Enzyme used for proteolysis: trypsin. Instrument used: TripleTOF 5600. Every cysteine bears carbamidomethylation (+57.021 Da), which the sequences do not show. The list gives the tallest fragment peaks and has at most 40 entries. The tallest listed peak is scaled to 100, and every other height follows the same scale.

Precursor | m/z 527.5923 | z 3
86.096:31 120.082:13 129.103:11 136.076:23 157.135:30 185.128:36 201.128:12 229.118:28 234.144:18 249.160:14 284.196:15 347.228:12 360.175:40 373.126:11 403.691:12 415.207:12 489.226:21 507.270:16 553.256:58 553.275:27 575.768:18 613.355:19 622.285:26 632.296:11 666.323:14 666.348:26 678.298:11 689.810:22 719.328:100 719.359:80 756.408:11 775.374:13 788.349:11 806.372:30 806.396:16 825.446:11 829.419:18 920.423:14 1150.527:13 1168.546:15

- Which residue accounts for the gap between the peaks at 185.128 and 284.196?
  Subtraction gives 99.068, which matches the residue mass of valine (V) (99.068).

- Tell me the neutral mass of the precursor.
  In daltons, 1579.755, from (m/z − 1.00728) × 3.

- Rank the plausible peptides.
  * ALVEFTNSPDCLSK [almost certain]

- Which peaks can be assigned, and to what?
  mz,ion
86.096,Imm-L/I
120.082,Imm-F
129.103,y1-H2O+
157.135,a2+
185.128,b2+
229.118,internal-VE
234.144,y2+
284.196,b3+
347.228,y3+
360.175,y6++
403.691,y7++
575.768,y10-H2O++
622.285,y5+
689.810,y12-H2O++
719.328,y6+
788.349,y7-H2O+
806.372,y7+
920.423,y8+
1150.527,y10-H2O+
1168.546,y10+

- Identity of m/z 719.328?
  The signal at m/z 719.328 is annotated y6+: the last 6 residues (PDCLSK), charge 1+.

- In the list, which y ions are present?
  y2, y3, y5, y6, y7, y8 and y10.

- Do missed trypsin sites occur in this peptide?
  Zero.

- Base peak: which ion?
  The peak at m/z 719.328 is assigned to y6+, which represents the last 6 residues (PDCLSK), charge 1+.